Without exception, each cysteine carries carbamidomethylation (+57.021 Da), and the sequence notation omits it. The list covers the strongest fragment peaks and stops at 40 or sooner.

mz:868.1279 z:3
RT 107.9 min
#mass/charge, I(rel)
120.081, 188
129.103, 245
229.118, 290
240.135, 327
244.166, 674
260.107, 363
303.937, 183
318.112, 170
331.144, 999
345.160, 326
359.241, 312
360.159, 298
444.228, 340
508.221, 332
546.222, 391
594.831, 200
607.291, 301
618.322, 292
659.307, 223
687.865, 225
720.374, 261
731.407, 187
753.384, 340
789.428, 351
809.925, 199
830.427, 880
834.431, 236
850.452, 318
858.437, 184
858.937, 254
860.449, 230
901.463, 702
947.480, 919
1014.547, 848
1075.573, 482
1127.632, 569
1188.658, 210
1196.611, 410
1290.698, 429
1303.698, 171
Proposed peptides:
1) QNHPLPFPPPPALPFYPASVYPR, tentative, 60%
2) anything else, tentative, 40%
Fragment annotation: 120.081 is imm(F), 789.428 is y(7), 834.431 is b(7), 947.480 is b(17)-NH3^2, 1075.573 is b(20)-H2O^2, 1196.611 is y(10)
Apparently also in the isolation window: DLMADLKSEISGDLAR (2+), giving 229.118 is b(2), 359.241 is y(3), 360.159 is b(3), 546.222 is b(5), 618.322 is y(6), 659.307 is b(6), 731.407 is y(7), 860.449 is y(8), 1188.658 is y(11)

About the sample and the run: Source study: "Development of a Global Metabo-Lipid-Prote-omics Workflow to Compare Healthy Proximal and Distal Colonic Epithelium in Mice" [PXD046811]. Sample source (organism): Mus musculus. Sample conditions: genotype: wild type; health: healthy. The protease here was trypsin. Recorded with HCD fragmentation (instrument: Q Exactive HF-X).